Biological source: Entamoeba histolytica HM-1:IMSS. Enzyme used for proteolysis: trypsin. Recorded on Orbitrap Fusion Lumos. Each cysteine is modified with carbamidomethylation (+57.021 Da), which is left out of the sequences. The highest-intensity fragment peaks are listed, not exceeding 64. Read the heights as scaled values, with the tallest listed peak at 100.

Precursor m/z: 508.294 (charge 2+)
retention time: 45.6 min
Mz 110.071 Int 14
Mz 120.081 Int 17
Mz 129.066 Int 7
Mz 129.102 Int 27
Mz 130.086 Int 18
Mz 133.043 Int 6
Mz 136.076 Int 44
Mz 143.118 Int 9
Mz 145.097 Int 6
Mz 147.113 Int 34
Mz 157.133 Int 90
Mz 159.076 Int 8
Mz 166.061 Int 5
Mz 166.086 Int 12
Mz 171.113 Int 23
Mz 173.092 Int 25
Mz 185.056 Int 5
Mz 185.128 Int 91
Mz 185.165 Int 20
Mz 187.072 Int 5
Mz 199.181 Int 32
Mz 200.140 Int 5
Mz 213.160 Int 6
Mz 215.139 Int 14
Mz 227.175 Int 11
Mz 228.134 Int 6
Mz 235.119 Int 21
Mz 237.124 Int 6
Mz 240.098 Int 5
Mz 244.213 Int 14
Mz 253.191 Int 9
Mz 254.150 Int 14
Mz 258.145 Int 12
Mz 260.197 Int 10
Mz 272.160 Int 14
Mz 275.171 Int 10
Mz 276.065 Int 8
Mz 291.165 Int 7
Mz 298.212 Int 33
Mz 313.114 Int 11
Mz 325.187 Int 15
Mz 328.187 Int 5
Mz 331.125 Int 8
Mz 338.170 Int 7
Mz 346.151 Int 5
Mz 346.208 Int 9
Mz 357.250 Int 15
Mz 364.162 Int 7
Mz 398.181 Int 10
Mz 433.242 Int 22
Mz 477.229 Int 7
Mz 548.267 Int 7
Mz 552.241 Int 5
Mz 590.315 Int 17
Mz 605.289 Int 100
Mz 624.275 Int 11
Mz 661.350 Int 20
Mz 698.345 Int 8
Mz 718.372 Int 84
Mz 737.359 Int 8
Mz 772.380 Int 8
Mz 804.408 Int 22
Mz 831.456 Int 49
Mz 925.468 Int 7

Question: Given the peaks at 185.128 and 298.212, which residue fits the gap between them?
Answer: Spacing 113.084 -> leucine or isoleucine (L/I), residue mass 113.084.

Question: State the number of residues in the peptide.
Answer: Its length is 10 residues.

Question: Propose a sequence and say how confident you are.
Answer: ALLLGDSAQK
Match probability: 0.99

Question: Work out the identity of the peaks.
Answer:
m/z 147.113: y1 +K
m/z 275.171: y2 +Q
m/z 346.208: y3 +A
m/z 433.242: y4 +S
m/z 548.267: y5 +D
m/z 605.289: y6 +G
m/z 718.372: y7 +L
m/z 831.456: y8 +L
m/z 185.128: b2 +AL
m/z 298.212: b3 +L
m/z 129.102: y1-H2O
m/z 130.086: y1-NH3
m/z 258.145: y2-NH3
m/z 157.133: a2
m/z 143.118: int. LG-CO
m/z 159.076: int. SA
m/z 171.113: int. LG
m/z 199.181: int. LL-CO
m/z 227.175: int. LL
m/z 331.125: int. GDSA
Probably co-isolated: YPHPELQANDTIK (3+), giving y2 260.197, b3 398.181, y5 590.315, b5 624.275, y6 661.350, b6 737.359